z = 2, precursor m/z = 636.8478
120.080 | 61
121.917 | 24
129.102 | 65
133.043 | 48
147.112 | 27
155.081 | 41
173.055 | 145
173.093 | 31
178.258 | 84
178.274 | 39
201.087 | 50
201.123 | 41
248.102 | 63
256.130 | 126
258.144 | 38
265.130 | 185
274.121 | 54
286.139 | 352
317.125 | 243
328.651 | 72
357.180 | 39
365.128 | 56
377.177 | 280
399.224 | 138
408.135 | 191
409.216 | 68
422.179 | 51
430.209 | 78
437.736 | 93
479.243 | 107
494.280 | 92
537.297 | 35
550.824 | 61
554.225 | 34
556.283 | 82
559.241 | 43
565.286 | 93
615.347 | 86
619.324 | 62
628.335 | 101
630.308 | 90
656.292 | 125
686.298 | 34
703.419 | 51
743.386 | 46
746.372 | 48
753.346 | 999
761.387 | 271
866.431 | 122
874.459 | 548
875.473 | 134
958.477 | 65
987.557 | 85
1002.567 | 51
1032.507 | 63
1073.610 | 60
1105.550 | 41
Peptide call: [Carbamyl]-ELIIGDRQTGK
Match probability: 90%
Modified residues: carbamylation on the N-terminus
Formula: C53H93N17O19
Bonds covered: 5 of 10
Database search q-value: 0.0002
Precursor neutral mass: 1271.681 Da
Residues whose order the peaks leave open: G5-G10
Annotated peaks: 147.11 is y1 | 761.39 is y7 | 437.74 is y8 2+ | 987.56 is y9 | 494.28 is y9 2+ | 550.82 is y10 2+ | 173.06 is b1 | 286.14 is b2 | 399.22 is b3 | 129.10 is y1-H2O | 258.14 is a2 | 628.34 is parent-NH3 2+

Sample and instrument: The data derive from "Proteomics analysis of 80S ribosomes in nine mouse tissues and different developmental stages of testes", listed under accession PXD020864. The material is from Mus musculus. Sample details: material: brain; time: adult; extract: 80S ribosome (monosome) proteins. Enzyme used for proteolysis: trypsin. The spectra come from Orbitrap Fusion Lumos, and fragmentation was by HCD.